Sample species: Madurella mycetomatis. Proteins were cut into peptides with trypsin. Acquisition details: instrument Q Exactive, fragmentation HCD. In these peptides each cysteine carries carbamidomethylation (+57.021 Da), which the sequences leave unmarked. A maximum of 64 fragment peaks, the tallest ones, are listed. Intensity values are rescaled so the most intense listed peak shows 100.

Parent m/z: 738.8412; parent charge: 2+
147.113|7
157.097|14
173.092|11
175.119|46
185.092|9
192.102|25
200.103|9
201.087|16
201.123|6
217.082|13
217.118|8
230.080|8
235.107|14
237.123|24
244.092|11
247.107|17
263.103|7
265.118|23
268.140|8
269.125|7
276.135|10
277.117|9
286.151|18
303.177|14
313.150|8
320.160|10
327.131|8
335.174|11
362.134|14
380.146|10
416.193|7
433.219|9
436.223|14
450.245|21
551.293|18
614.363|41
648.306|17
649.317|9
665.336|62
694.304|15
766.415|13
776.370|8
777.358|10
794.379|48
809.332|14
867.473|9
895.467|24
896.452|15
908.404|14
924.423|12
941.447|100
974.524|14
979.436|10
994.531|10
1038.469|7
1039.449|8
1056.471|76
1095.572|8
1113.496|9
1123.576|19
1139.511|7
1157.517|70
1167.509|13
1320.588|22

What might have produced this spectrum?
  GVYTDFENTFQR 0.99

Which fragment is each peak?
941.45 = y7, 1056.47 = y8, 1157.52 = y9, 665.34 = y5, 794.38 = y6, 175.12 = y1, 237.12 = int. YT-CO, 265.12 = int. YT, 1320.59 = y10, 450.25 = y3, 551.29 = y4, 286.15 = y2-NH3, 247.11 = int. YT-H2O, 648.31 = y5-NH3, 362.13 = int. YTD-H2O, 235.11 = int. DF-CO, 157.10 = b2, 303.18 = y2, 217.08 = int. TD, 924.42 = y7-NH3, 244.09 = int. EN, 320.16 = b3, 777.36 = y6-NH3, 380.15 = int. YTD, 276.14 = int. FQ, 433.22 = y3-NH3, 277.12 = int. FE, 1039.45 = y8-NH3, 776.37 = y6-H2O, 263.10 = int. DF, 1139.51 = y9-H2O, 1038.47 = y8-H2O